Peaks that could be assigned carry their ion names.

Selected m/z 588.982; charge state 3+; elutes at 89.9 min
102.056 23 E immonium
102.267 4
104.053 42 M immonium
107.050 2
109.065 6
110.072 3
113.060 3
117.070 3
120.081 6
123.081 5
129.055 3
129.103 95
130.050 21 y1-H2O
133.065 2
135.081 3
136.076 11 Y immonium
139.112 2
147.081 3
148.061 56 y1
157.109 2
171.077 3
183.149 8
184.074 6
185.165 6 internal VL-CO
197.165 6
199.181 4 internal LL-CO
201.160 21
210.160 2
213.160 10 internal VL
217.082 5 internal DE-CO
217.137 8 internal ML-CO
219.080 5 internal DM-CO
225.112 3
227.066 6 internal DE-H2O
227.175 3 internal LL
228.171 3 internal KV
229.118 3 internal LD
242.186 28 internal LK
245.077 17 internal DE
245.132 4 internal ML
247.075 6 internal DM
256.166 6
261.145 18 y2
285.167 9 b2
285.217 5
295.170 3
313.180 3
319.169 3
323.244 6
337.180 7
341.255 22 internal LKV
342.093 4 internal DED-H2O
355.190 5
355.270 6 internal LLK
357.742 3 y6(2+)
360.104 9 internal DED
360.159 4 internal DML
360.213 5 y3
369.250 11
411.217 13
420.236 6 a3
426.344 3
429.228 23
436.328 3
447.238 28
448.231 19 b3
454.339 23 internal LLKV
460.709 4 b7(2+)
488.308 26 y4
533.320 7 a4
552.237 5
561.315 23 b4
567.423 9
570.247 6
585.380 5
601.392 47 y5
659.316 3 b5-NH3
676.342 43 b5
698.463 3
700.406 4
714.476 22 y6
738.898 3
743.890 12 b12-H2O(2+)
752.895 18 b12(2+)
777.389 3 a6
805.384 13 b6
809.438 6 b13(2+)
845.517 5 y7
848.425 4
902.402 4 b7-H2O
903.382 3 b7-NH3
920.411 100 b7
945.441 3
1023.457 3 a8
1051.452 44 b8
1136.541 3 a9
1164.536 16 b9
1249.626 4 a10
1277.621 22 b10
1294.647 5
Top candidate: RQYLDEDMLLKVLE
Match confidence: firm
Modified residues: none
Monoisotopic mass: 1763.9128 Da
Share of listed intensity explained: 70%
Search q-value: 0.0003
Protein: Secretogranin-2 (Scg2, Q03517)
Organism: Mus musculus
Order not shown by the fragments: R1-Q2

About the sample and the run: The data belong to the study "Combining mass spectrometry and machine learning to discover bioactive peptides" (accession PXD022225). organism=Mus musculus. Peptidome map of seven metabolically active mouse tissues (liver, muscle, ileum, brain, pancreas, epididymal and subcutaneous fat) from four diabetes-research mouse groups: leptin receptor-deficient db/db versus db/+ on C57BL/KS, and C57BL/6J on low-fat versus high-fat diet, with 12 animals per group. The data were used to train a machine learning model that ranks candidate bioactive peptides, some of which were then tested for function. Conditions of this sample: material: brain; strain: C57BL/KS; genotype: Lepr db/+; health: lean control; time: age 15 weeks. A protease was not used on the sample before the peptides were measured. Method used for fragmentation: HCD.